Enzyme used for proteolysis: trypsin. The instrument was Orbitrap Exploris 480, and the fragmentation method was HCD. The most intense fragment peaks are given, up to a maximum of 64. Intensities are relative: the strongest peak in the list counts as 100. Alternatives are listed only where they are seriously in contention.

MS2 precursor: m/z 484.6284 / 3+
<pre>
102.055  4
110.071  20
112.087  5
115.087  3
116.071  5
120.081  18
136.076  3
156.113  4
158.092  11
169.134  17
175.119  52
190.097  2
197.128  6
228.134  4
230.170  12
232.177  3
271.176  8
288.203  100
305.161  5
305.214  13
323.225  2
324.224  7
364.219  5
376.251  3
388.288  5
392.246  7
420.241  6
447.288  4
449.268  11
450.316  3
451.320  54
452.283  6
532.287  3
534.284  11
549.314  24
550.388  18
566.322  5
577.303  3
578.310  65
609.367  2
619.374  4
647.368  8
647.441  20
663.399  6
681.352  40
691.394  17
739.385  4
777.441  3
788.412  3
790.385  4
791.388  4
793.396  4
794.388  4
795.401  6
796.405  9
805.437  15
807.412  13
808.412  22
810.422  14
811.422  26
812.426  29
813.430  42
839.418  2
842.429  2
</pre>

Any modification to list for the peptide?
Yes - a TMTpro tag on the N-terminus and a TMTpro tag on K8.

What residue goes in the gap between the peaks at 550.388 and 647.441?
Difference 97.053, in line with proline (P) (residue mass 97.053).

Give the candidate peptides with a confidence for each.
  [TMTpro]-SGEINPVK[TMTpro], 0.99

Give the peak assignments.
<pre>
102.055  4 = imm(E)
110.071  20 = none
112.087  5 = none
115.087  3 = none
116.071  5 = none
120.081  18 = none
136.076  3 = none
156.113  4 = none
158.092  11 = none
169.134  17 = none
175.119  52 = none
190.097  2 = none
197.128  6 = none
228.134  4 = none
230.170  12 = none
232.177  3 = none
271.176  8 = none
288.203  100 = none
305.161  5 = none
305.214  13 = tag ion
323.225  2 = none
324.224  7 = y3++
364.219  5 = none
376.251  3 = none
388.288  5 = none
392.246  7 = b1
420.241  6 = none
447.288  4 = none
449.268  11 = b2
450.316  3 = none
451.320  54 = y1
452.283  6 = none
532.287  3 = none
534.284  11 = none
549.314  24 = none
550.388  18 = y2
566.322  5 = none
577.303  3 = none
578.310  65 = b3
609.367  2 = none
619.374  4 = none
647.368  8 = none
647.441  20 = y3
663.399  6 = a4
681.352  40 = none
691.394  17 = b4
739.385  4 = none
777.441  3 = a5
788.412  3 = b5-NH3
790.385  4 = none
791.388  4 = none
793.396  4 = none
794.388  4 = none
795.401  6 = none
796.405  9 = none
805.437  15 = b5
807.412  13 = none
808.412  22 = none
810.422  14 = none
811.422  26 = none
812.426  29 = none
813.430  42 = none
839.418  2 = none
842.429  2 = none
</pre>

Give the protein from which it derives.
PHD and RING finger domain-containing protein 1 (Phrf1, A6H619), residues 1641 to 1648 (other genes whose proteins hold it: 1).

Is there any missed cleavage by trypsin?
None.

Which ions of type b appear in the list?
b1, b2, b3, b4 and b5.

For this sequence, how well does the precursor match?
The calculated m/z equals 484.6286; accordingly, the error equals -0.5 ppm.